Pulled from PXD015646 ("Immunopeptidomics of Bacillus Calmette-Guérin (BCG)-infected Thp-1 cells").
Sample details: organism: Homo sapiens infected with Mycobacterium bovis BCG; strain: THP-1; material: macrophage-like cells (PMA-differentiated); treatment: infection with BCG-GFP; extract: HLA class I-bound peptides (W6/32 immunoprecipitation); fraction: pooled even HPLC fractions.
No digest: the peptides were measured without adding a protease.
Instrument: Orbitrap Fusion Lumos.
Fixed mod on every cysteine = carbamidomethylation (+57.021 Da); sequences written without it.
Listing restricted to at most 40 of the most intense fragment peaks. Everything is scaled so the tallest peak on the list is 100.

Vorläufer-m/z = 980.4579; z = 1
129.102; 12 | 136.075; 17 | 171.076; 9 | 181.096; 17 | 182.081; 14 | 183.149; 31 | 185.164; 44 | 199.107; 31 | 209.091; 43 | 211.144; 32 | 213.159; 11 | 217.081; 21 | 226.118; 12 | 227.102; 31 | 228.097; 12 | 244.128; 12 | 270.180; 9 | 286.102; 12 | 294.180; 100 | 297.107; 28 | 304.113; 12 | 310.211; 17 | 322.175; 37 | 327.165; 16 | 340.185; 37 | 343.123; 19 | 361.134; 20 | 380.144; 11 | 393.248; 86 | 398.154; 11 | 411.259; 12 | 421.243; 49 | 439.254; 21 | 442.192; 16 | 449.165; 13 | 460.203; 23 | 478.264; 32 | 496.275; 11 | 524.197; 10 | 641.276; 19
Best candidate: EPIVGSTDY (confident, 99%)
Calculated mass: 979.4498 Da; Intensity explained: 44%; Bond coverage: 7 of 8; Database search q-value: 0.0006; Protein: Spectrin alpha chain, non-erythrocytic 1 (SPTAN1, Q13813); Location: 910-918; Order not fixed by the main ion series: E1-P2
Matched peaks: 182.081 = y1 +Y, 297.107 = y2 +D, 398.154 = y3 +T, 641.276 = y6 +VGS, 227.102 = b2 +EP, 340.185 = b3 +I, 439.254 = b4 +V, 496.275 = b5 +G, 380.144 = y3-H2O, 524.197 = y5-H2O, 421.243 = b4-H2O, 478.264 = b5-H2O, 199.107 = a2, 411.259 = a4, 226.118 = int. VGS-H2O, 244.128 = int. VGS, 270.180 = int. IVG, 286.102 = int. STD-H2O, 304.113 = int. STD, 310.211 = int. PIV, 361.134 = int. GSTD, 136.075 = immonium Y